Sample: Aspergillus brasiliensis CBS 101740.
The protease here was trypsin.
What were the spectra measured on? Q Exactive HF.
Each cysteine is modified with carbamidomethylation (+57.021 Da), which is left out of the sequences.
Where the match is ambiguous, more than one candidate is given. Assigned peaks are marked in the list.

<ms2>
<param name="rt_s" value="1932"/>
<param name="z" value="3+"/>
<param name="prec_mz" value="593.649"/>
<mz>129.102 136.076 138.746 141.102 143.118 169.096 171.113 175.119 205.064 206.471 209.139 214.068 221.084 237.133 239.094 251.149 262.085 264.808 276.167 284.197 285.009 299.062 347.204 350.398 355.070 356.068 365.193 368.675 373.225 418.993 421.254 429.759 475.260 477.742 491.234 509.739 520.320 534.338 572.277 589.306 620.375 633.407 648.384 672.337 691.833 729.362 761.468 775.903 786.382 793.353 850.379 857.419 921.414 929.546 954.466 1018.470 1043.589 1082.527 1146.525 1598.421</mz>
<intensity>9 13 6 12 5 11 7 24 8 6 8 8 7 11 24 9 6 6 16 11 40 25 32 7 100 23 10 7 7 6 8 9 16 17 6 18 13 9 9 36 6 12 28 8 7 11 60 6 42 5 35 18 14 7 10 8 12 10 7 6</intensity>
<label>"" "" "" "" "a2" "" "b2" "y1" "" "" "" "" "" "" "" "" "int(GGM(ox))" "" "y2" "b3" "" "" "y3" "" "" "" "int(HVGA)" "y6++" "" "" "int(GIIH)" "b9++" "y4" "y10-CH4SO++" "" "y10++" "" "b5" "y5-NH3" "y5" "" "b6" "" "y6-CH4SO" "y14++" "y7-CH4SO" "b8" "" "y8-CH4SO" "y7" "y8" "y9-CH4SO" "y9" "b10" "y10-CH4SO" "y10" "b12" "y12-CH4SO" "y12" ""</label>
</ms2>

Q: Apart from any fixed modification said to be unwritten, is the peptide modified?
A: Yes, it bears oxidation on M13.

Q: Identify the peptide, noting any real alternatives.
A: IGIIHVGAPAGGM(ox)NQATR (confidence 99%)

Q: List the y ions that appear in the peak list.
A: y1, y2, y3, y4, y5, y6, y7, y8, y9, y10, y12 and y14.